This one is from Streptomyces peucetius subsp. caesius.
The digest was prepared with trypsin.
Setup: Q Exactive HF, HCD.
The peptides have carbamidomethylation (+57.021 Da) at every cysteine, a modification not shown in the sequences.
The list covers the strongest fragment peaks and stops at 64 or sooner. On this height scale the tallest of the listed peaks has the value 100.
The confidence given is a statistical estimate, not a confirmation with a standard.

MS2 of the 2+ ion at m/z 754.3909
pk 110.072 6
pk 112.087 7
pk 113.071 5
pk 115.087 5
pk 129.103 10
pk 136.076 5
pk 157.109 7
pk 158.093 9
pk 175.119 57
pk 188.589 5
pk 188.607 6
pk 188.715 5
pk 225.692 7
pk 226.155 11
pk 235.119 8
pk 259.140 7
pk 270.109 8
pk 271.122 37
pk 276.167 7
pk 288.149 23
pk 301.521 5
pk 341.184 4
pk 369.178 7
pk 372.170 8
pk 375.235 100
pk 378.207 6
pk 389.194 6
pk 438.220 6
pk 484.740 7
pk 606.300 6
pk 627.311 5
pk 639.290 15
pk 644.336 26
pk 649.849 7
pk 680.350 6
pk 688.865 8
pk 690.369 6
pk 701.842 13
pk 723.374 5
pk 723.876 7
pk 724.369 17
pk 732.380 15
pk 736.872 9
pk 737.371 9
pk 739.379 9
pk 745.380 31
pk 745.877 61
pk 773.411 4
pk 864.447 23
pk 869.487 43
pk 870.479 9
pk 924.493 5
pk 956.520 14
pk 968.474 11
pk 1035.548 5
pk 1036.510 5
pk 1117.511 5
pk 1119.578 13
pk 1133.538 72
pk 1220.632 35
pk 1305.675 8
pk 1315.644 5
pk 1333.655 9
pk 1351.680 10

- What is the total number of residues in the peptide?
  The peptide has 13 residues.

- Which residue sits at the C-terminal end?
  Arginine (R)

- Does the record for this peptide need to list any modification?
  The answer is no.

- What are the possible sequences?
  MRTYSPKPGDVTR
Match confidence: 0.99
Could also be: -

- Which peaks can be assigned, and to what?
  112.09 Imm-R-NH3 | 136.08 Imm-Y | 157.11 y1-H2O | 158.09 y1-NH3 | 175.12 y1 | 226.16 int(PK) | 259.14 y2-NH3 | 270.11 int(PGD) | 271.12 b2-NH3 | 276.17 y2 | 288.15 b2 | 369.18 int(PGDV) | 372.17 b3-NH3 | 375.24 y3 | 378.21 y7-NH3++ | 389.19 b3 | 627.31 y6-NH3 | 639.29 b5 | 644.34 y6 | 680.35 y12-NH3++ | 688.87 y12++ | 745.38 precursor-H2O++ | 745.88 precursor-NH3++ | 864.45 b7 | 869.49 y8 | 956.52 y9 | 1119.58 y10 | 1133.54 b10 | 1220.63 y11 | 1315.64 b12-H2O | 1333.66 b12

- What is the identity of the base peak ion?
  That peak, m/z 375.235, is y3: the last 3 residues (VTR), charge 1+.